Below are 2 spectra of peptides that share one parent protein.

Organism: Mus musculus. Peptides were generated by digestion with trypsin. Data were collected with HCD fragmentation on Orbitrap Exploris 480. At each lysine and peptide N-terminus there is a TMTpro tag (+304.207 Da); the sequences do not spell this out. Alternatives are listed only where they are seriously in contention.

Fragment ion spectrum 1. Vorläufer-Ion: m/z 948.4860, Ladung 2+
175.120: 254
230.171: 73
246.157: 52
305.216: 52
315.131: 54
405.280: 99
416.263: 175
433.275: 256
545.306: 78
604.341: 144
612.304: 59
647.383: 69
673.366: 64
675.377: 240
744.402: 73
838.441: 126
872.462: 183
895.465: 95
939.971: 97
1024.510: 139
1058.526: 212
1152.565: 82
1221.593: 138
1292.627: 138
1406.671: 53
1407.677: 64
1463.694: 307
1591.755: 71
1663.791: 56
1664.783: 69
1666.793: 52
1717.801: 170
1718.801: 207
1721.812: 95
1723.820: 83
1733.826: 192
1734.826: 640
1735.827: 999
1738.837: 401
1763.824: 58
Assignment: QGNAYGEQAQEAVAR 99%
Interpreted peaks:
175.120: y1 +R
246.157: y2 +A
416.263: y4 +AV
545.306: y5 +E
673.366: y6 +Q
744.402: y7 +A
872.462: y8 +Q
1058.526: y10 +GE
1221.593: y11 +Y
1292.627: y12 +A
1406.671: y13 +N
1463.694: y14 +G
433.275: b1 +Q
604.341: b3 +GN
675.377: b4 +A
838.441: b5 +Y
895.465: b6 +G
1024.510: b7 +E
1152.565: b8 +Q
405.280: a1
647.383: a4
939.971: prec-NH3++
315.131: internal-GEQ
305.216: tag ion
1407.677: y13 isotope

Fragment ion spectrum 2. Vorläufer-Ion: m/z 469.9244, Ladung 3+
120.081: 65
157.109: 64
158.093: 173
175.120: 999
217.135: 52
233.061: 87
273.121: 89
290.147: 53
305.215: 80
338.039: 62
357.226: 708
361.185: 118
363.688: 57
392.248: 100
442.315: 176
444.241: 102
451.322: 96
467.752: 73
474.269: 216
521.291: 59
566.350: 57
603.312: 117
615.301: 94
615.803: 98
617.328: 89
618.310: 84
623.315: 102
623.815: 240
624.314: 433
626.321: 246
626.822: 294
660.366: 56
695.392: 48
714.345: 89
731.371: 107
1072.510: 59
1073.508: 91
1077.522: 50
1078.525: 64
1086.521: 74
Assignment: SERQELADR 99%
Interpreted peaks:
175.120: y1 +R
290.147: y2 +D
361.185: y3 +A
474.269: y4 +L
603.312: y5 +E
731.371: y6 +Q
444.241: y7++ +R
392.248: b1 +S
521.291: b2 +E
467.752: b5++ +RQE
617.328: b8++ +LAD
157.109: y1-H2O
158.093: y1-NH3
273.121: y2-NH3
714.345: y6-NH3
660.366: b3-NH3
305.215: tag ion

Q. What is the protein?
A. Spectrin beta chain (Sptbn4, Q8VIE5).